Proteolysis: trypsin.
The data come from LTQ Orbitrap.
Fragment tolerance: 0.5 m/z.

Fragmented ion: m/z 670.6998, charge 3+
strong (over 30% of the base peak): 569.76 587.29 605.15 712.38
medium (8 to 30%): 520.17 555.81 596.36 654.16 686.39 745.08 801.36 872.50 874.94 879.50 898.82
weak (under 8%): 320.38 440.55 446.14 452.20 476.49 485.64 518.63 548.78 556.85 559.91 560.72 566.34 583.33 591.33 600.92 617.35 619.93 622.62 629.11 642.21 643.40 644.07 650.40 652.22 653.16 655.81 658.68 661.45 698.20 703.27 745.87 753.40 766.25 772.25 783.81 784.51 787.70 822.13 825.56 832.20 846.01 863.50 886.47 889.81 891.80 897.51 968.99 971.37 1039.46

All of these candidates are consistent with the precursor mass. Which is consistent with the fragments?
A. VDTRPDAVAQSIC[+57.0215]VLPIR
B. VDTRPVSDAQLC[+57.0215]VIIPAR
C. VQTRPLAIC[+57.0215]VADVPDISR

Option C.

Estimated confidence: 99%
Peak assignments: 520.17 b9++ | 566.34 y10++ | 569.76 b10++ | 587.29 y5+ | 596.36 b11-H2O++ | 605.15 b11++ | 654.16 b12-H2O++ or b12-NH3++ | 686.39 y6+ | 712.38 b13++ | 801.36 y7+ | 872.50 y8+ | 874.94 b16++ | 879.50 b8+ | 1039.46 b9+